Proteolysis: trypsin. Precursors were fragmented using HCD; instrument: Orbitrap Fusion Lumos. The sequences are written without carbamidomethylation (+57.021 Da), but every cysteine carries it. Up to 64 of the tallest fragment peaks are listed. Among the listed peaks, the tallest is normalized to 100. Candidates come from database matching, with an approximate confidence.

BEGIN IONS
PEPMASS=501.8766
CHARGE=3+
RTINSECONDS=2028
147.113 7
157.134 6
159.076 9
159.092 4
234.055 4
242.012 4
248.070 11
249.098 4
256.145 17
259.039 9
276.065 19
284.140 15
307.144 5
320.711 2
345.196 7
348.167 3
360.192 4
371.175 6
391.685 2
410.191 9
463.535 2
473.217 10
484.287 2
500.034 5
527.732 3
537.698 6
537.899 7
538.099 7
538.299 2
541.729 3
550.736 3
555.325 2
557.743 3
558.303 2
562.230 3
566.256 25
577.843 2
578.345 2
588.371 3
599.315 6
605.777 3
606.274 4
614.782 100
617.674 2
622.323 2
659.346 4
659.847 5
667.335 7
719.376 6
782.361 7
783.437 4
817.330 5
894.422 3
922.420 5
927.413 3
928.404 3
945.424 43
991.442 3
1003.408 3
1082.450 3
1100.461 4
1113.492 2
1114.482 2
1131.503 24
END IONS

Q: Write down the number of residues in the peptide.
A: 11 residues in total.

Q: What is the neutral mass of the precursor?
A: The neutral mass is 1502.608 Da, from (m/z − 1.00728) × 3.

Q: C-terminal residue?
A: That is lysine (K).

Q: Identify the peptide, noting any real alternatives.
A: DCPWYDRGFCK
Confidence in the match: very strong, 99%
Next best: none

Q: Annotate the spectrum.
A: 614.782 = y9(2+), 945.424 = y7, 566.256 = y8(2+), 1131.503 = y8, 276.065 = b2, 256.145 = PW-CO internal, 284.140 = PW internal, 248.070 = a2, 473.217 = y7(2+), 410.191 = y9(3+), 147.113 = y1, 782.361 = y6, 667.335 = y5, 307.144 = y2, 159.092 = imm. W, 606.274 = y9-NH3(2+), 605.777 = y9-H2O(2+), 928.404 = y7-NH3, 557.743 = y8-NH3(2+), 927.413 = y7-H2O, 562.230 = PWYD internal, 1114.482 = y8-NH3, 391.685 = y6(2+), 1113.492 = y8-H2O, 463.535 = y10(3+)
Apparently also in the isolation window: ALDRVLDPTCTIK, 3+, precursor 501.27. Ions: 555.325 = b5, 622.323 = y5, 719.376 = y6, 783.437 = b7